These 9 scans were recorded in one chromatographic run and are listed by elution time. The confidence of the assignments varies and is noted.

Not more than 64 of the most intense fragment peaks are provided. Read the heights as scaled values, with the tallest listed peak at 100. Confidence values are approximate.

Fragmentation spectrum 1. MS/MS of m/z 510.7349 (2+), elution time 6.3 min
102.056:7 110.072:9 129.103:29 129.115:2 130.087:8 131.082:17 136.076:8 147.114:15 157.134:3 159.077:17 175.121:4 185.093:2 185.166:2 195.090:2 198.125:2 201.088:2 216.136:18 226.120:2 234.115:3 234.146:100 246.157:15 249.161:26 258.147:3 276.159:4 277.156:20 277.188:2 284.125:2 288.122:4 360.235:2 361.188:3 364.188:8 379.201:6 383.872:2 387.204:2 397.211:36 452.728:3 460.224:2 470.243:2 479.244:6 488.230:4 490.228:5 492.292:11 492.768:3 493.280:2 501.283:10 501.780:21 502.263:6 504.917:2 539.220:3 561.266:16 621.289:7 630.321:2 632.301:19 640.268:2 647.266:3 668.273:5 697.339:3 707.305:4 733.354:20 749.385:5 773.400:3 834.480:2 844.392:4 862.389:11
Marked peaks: no ion series assigned
ID: no reliable match

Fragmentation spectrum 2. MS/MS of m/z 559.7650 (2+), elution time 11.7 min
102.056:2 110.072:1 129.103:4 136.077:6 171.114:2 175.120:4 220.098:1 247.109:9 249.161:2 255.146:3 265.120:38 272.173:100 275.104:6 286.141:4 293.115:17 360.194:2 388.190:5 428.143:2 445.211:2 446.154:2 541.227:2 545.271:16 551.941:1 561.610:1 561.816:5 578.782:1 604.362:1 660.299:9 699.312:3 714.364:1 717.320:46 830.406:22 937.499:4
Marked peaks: no ion series assigned
ID: none found

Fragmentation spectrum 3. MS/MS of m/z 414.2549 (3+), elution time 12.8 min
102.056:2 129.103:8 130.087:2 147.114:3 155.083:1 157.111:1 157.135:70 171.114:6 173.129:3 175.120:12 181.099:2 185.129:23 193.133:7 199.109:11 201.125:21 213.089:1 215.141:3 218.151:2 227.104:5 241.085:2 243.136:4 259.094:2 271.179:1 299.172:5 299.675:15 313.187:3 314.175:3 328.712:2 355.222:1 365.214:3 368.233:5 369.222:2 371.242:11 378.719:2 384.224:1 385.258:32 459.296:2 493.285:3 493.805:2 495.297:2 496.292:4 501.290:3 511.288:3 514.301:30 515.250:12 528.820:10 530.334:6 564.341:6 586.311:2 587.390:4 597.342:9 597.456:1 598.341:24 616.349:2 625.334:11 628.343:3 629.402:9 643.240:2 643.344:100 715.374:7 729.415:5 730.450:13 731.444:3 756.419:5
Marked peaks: a2 157.14, b2 185.13, y1 175.12, y10++ 528.82, b7 597.34, y11++ 564.34, internal AAGV 299.17, b4 313.19, y1-H2O 157.11
ID: LAAGVNATIVRR, probability 0.35
Likely also present: ALEEPLR (2+, m/z 414.24): b3 314.18, y3 385.26, y4 514.30, y5 643.34

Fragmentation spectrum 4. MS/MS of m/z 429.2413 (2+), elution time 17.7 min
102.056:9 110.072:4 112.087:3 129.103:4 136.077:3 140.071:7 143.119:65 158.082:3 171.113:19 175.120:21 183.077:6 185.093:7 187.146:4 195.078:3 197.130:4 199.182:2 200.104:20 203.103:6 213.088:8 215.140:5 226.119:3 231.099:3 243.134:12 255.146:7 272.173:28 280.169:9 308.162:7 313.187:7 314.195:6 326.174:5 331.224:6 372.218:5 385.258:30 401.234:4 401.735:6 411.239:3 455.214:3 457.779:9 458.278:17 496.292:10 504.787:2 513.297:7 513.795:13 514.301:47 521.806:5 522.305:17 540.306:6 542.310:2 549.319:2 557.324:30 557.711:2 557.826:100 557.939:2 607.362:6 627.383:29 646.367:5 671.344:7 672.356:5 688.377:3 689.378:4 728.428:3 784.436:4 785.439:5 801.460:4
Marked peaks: y4 514.30, y3 385.26, y5 627.38, y2 272.17, y1 175.12, y4-H2O 496.29, a1 102.06, b2-H2O 213.09, y2-NH3 255.15, y5++ 314.20, a2 203.10, b3-H2O 326.17, b2 231.10, y6 728.43, imm. R-NH3 112.09, b4-H2O 455.21
ID: ETLEIPR, probability 0.98

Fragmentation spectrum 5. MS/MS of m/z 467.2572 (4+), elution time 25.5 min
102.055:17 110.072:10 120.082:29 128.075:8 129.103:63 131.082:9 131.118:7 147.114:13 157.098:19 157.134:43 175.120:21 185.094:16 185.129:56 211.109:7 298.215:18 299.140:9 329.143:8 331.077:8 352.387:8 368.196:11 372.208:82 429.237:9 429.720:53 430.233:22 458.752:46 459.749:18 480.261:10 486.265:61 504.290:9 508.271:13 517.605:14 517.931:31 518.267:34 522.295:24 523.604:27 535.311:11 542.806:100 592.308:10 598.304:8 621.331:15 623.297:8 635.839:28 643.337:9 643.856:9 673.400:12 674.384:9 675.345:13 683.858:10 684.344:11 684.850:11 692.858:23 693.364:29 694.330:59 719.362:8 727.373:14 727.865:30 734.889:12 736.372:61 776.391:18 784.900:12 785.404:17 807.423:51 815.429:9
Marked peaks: y1-H2O 129.10, y5 693.36, imm. F 120.08, b8++ 430.23, imm. E 102.06, y5-H2O 675.35, y1 147.11, b6 673.40, y12++ 719.36
ID: KAKTIMGEQSVQDFRK, probability 0.45

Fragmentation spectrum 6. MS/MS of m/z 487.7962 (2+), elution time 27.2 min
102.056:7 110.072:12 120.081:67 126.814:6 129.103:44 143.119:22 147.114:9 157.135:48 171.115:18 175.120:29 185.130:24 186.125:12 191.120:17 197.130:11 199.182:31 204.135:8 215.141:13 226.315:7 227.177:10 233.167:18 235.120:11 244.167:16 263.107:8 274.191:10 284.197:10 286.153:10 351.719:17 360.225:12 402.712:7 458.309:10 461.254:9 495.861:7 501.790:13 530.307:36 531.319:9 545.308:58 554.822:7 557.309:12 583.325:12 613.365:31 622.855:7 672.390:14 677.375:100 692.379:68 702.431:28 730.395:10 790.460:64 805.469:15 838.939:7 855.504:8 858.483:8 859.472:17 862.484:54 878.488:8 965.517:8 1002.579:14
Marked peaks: y5 677.38, imm. F 120.08, y6 790.46, a2 157.14, y4 530.31, y1 175.12, b2 185.13, y2-NH3 286.15
ID: ALIFNIQR, probability 0.75

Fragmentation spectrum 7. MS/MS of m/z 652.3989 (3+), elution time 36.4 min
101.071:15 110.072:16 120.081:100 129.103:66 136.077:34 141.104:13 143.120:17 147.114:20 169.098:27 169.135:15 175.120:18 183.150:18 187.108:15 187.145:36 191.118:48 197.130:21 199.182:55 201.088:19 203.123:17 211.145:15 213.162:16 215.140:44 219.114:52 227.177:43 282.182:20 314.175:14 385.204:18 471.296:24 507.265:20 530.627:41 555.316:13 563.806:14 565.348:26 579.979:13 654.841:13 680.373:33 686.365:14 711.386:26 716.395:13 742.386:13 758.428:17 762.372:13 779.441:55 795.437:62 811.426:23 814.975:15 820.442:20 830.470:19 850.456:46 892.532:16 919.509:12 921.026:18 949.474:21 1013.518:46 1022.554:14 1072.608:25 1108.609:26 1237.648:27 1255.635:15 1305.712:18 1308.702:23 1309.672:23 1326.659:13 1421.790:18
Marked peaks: no ion series assigned
ID: unidentified

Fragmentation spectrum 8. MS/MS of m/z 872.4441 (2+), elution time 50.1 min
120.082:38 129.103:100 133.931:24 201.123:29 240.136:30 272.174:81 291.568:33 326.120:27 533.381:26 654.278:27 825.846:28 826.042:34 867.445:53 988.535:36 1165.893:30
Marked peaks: y2 272.17, b2 201.12
ID: TVNGISDLNGAVEAMPR, probability 0.45

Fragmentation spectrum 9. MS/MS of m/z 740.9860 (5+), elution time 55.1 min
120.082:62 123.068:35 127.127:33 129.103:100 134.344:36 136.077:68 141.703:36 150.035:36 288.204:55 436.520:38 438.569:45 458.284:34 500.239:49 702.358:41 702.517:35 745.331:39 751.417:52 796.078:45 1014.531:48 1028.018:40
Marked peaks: no ion series assigned
ID: not identified

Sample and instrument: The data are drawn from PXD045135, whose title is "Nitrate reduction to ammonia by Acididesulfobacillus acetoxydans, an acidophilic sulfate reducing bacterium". Organism: Acididesulfobacillus acetoxydans. Sample conditions: strain: DSM 29876; material: cells; medium: anoxic basal medium with glycerol and yeast extract; time: mid-exponential phase; treatment: nitrate as electron acceptor (20 mM nitrate). The proteins had been digested by trypsin. Precursors were fragmented using HCD; instrument: Orbitrap Exploris 480.